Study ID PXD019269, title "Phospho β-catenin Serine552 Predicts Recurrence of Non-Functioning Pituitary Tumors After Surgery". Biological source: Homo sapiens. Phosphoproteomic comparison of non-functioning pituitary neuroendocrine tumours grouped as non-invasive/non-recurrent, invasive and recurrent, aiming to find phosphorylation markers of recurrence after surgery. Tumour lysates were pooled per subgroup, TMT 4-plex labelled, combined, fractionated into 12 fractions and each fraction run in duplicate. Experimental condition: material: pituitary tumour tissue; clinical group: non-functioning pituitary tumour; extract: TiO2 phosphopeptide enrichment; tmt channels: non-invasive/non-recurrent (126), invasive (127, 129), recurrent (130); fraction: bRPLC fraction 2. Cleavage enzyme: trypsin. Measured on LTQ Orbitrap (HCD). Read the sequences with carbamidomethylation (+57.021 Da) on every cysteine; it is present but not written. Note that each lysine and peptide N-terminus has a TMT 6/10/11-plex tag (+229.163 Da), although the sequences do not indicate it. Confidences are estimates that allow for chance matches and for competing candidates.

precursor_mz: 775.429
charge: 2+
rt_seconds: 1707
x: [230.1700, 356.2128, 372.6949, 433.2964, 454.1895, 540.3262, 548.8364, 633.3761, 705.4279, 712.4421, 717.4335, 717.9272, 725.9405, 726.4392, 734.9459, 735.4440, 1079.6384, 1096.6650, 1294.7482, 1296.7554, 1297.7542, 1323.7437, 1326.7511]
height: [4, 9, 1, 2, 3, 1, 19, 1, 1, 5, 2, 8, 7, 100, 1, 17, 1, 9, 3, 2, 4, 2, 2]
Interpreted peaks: 433.2964 is y2 +GK, 633.3761 is y4 +AE, 1096.6650 is y8, 548.8364 is y8^2+, 454.1895 is b2 +GS(+79.97), 1079.6384 is y8-17, 540.3262 is y8-17^2+, 356.2128 is b2-98, 726.4392 is prec-98^2+, 230.1700 is tag ion
Call: GS(+79.97)PPLRAEGK
Reliability: very likely, 90%
Molecular formula: C59[13C]8H115N16[15N]2O21P | Theoretical neutral mass: 1548.8431 Da | Intensity explained: 72% | Protein match: Ganglioside-induced differentiation-associated protein 1 (GDAP1, Q8TB36) | Observed mass: 1548.843 Da | Order not shown by the fragments: G1-S2, P3-R6, A7-E8, G9-K10